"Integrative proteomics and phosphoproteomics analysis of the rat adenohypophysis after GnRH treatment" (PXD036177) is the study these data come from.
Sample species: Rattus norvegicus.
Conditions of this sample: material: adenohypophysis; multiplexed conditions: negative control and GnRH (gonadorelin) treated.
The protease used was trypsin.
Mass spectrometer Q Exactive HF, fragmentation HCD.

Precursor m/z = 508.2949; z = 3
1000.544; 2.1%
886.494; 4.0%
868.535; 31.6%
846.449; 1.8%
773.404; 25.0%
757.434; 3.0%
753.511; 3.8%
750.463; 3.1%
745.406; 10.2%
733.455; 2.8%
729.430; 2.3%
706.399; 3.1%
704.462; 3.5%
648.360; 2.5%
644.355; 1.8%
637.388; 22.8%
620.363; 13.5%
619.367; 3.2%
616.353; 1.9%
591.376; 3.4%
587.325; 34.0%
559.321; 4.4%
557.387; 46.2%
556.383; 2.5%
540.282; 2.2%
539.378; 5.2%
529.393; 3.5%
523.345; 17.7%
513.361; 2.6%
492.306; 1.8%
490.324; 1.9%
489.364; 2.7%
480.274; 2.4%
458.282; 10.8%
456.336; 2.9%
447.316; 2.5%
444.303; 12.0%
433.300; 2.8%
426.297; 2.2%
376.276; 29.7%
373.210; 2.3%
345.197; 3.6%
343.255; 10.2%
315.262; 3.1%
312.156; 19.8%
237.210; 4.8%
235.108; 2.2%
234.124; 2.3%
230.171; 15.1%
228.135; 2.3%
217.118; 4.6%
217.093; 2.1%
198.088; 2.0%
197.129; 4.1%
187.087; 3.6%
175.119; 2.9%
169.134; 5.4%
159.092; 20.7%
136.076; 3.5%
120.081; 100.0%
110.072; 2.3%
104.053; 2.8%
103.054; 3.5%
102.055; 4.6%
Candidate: [TMT6plex]-LDEWLNFK[TMT6plex] - secure
Formula: C67[13C]8H113N13[15N]2O18; Calculated mass: 1521.8597 Da; Precursor error: +2.1 ppm; Cleavages seen: 7 of 7; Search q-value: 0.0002; Protein's organism: Rattus norvegicus; Neutral mass: 1521.863 Da; Order not fixed by the main ion series: none
Fragment assignments: y1 (376.276); y2 (523.345); y3 (637.388); b1 (343.255); b2 (458.282); b3 (587.325); b4 (773.404); b5 (886.494); y3-NH3 (620.363); a1 (315.262); a4 (745.406); int. LN (228.135); Imm-E (102.055); Imm-F (120.081); Imm-W (159.092); intact tag (230.171)